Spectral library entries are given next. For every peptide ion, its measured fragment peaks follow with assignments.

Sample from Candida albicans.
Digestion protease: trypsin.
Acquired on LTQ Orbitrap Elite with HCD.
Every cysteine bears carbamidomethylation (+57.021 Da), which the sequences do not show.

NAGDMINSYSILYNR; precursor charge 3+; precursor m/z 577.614
103.06 : 3;
104.05 : 11 <imm(M)>;
110.07 : 6;
113.07 : 4;
119.05 : 4;
120.08 : 100;
129.10 : 10;
130.09 : 3;
136.08 : 72 <imm(Y)>;
141.07 : 8;
147.11 : 7;
158.09 : 24 <a_2>;
159.08 : 10;
166.09 : 33;
173.13 : 12 <internal-SI-CO>;
175.12 : 14 <y_1>;
183.15 : 4;
184.07 : 4 <internal-NS-H2O>;
186.09 : 13 <b_2>;
187.07 : 11;
199.18 : 4;
201.12 : 13 <internal-SI>;
202.08 : 5 <internal-NS>;
207.11 : 6;
215.07 : 5;
217.14 : 4;
223.11 : 8 <internal-SY-CO>;
228.14 : 3 <internal-IN>;
234.15 : 7;
235.11 : 7;
244.09 : 4 <internal-AGD>;
249.16 : 6;
251.10 : 3 <internal-SY>;
253.12 : 21;
272.14 : 7 <y_2-NH3>;
289.16 : 6 <y_2>;
304.10 : 4 <internal-GDM>;
306.15 : 5;
316.13 : 3;
348.19 : 9;
358.14 : 11 <b_4>;
362.14 : 4;
413.18 : 4;
435.20 : 5 <y_3-NH3>;
452.23 : 29 <y_3>;
489.18 : 7 <b_5>;
534.27 : 5;
548.29 : 3 <y_4-NH3>;
565.31 : 38 <y_4>;
587.30 : 4;
602.26 : 5 <b_6>;
648.31 : 9;
678.40 : 15 <y_5>;
734.38 : 9;
765.43 : 39 <y_6>;
795.39 : 10;
805.45 : 3;
817.48 : 3;
833.45 : 8;
904.48 : 5;
928.49 : 6 <y_7>;
930.53 : 4;
1015.52 : 5 <y_8>;
1129.57 : 5 <y_9>
Certainty: 0.99

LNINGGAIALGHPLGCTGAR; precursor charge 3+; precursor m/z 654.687
101.07 : 9;
102.06 : 15;
110.07 : 56 <imm(H)>;
120.08 : 28;
129.10 : 32;
130.09 : 12;
136.08 : 53;
145.10 : 8;
147.11 : 23;
155.12 : 10;
173.09 : 13;
173.13 : 16;
175.12 : 23 <y_1>;
183.11 : 38;
183.15 : 8;
185.17 : 10;
187.15 : 11;
195.09 : 8;
199.07 : 9;
199.18 : 9;
200.14 : 36 <a_2>;
201.09 : 17;
201.12 : 16;
211.07 : 29;
211.11 : 22 <b_2-NH3>;
215.14 : 12;
228.14 : 88 <b_2>;
229.08 : 22;
234.15 : 18;
240.14 : 18;
244.17 : 13;
246.13 : 9;
279.10 : 8;
297.16 : 10;
300.13 : 15 <internal-NGGA>;
312.12 : 15;
340.12 : 31;
358.13 : 100;
363.19 : 8;
440.29 : 8;
445.25 : 11;
451.18 : 9;
471.21 : 20;
498.27 : 8;
574.30 : 9;
605.31 : 12 <y_12++>;
621.28 : 12 <y_6>;
645.33 : 29;
661.86 : 8 <y_13++>;
668.33 : 9;
725.35 : 67;
754.40 : 13 <y_16++>;
758.42 : 34;
811.42 : 14 <y_17++>;
824.44 : 15;
831.42 : 76 <y_8>;
838.43 : 39;
857.49 : 9;
951.52 : 14;
968.48 : 12 <y_9>;
972.51 : 11;
1025.50 : 30 <y_10>;
1138.59 : 14 <y_11>;
1209.62 : 16 <y_12>
Certainty: 0.99

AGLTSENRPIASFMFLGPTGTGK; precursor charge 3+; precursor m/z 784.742
101.07 : 12 <a_2>;
104.05 : 15 <imm(M)>;
110.07 : 12;
120.08 : 100 <imm(F)>;
129.10 : 26 <y_1-H2O>;
130.09 : 11 <y_1-NH3>;
136.08 : 13;
144.08 : 38;
147.11 : 19 <y_1>;
155.08 : 7 <internal-GP>;
155.12 : 8;
171.09 : 15;
183.11 : 11;
183.15 : 8;
185.09 : 8;
191.12 : 13;
200.14 : 45;
201.09 : 9;
201.12 : 16;
204.14 : 9 <y_2>;
207.11 : 7;
215.14 : 14 <internal-LT>;
219.11 : 10;
228.14 : 23;
229.12 : 13;
240.14 : 8;
242.15 : 12 <b_3>;
243.13 : 9;
254.15 : 9;
261.16 : 8;
288.14 : 15 <internal-ASF-H2O>;
289.16 : 13;
297.16 : 10;
300.16 : 11 <y_7-H2O++>;
306.15 : 18 <internal-ASF>;
328.13 : 9;
343.20 : 7 <b_4>;
362.21 : 14 <y_4>;
371.20 : 7;
429.25 : 10;
504.24 : 12;
560.31 : 22 <y_6>;
590.32 : 10 <b_12-H2O++>;
599.32 : 15 <b_12++>;
603.32 : 9;
617.33 : 65 <y_7>;
718.34 : 11;
730.42 : 27 <y_8>;
877.48 : 23 <y_9>;
897.89 : 8;
904.42 : 14;
917.48 : 7;
918.48 : 10;
941.56 : 9;
1001.51 : 25;
1003.50 : 11;
1005.52 : 12 <y_19++>;
1008.52 : 11 <y_10>;
1018.59 : 10;
1019.59 : 14;
1042.60 : 11;
1056.04 : 11 <y_20++>;
1104.54 : 9;
1338.64 : 10
Certainty: 0.99

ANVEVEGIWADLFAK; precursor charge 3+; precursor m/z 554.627
101.07 : 16;
102.06 : 22 <imm(E)>;
104.05 : 9;
110.07 : 15;
116.07 : 9;
120.08 : 100 <imm(F)>;
129.10 : 32 <y_1-H2O>;
130.07 : 15;
130.09 : 17 <y_1-NH3>;
132.08 : 17;
136.08 : 86;
141.07 : 11;
143.12 : 15;
147.11 : 27 <y_1>;
157.13 : 8;
158.09 : 9 <a_2>;
159.09 : 91 <imm(W)>;
159.11 : 8;
169.06 : 9 <b_2-NH3>;
170.06 : 19;
171.15 : 12;
173.13 : 24;
175.12 : 33;
183.11 : 15 <y_3++>;
186.09 : 32 <b_2>;
187.07 : 13;
187.14 : 8;
199.15 : 9;
199.18 : 9;
201.12 : 38 <y_2-NH3>;
204.14 : 11;
215.14 : 10;
218.15 : 21 <y_2>;
229.12 : 30;
233.17 : 8;
261.16 : 9;
285.16 : 10 <b_3>;
300.16 : 11 <internal-EGI>;
351.21 : 12;
365.22 : 13 <y_3>;
373.15 : 11 <internal-WAD>;
389.25 : 10;
404.23 : 9;
410.21 : 8;
414.20 : 11 <b_4>;
417.22 : 16 <y_7-NH3++>;
478.30 : 10 <y_4>;
489.28 : 10;
522.31 : 15;
523.30 : 10;
536.32 : 22;
568.30 : 12;
593.33 : 17 <y_5>;
605.26 : 16;
636.36 : 22;
649.41 : 20;
664.37 : 26 <y_6>;
676.31 : 40;
714.36 : 17;
764.44 : 26;
789.39 : 15;
850.46 : 17 <y_7>;
877.52 : 20;
921.44 : 9
Certainty: 0.99